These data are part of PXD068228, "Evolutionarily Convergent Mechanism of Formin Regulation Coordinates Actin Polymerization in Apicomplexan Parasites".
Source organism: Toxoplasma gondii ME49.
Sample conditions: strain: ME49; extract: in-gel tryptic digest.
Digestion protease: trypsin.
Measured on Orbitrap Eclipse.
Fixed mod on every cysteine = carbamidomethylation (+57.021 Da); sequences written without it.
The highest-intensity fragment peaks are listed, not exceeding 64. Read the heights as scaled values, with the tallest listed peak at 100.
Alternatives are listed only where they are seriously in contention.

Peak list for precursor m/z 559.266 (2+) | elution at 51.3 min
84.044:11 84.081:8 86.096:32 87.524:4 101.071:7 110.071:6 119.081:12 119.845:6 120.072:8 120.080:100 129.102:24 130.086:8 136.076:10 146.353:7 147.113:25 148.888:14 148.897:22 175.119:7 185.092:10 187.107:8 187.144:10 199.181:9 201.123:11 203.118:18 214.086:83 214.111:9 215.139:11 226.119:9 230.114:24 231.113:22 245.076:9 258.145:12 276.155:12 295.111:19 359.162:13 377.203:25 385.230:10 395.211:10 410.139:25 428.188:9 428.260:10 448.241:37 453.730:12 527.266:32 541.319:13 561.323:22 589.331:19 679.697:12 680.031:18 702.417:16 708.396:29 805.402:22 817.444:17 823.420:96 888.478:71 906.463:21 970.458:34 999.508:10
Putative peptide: FM[+15.9949]DFIATEK [99%]
Modifications: oxidation on M2 | Calculated mass: 1116.5161 Da | From protein: Vacuolar ATP synthase subunit d, putative (TGME49_259010, A0A125YPI1) | Residues: 93-101 | Protein's organism: Toxoplasma gondii | Precursor neutral mass: 1116.517 Da | Stretches of unproven order: none
Interpreted peaks: imm. E-H2O (84.044); imm. K-NH3 (84.081); imm. L/I (86.096); imm. F (120.080); y1-H2O+ (129.102); y1-NH3+ (130.086); y1+ (147.113); b2-CH4SO+ (231.113); y2-H2O+ (258.145); y2+ (276.155); b2+ (295.111); y3+ (377.203); b3+ (410.139); y4+ (448.241); p-CH4SO++ (527.266); y5+ (561.323); y6+ (708.396); y7-H2O+ (805.402); y7+ (823.420); y8-CH4SO+ (906.463); y8+ (970.458)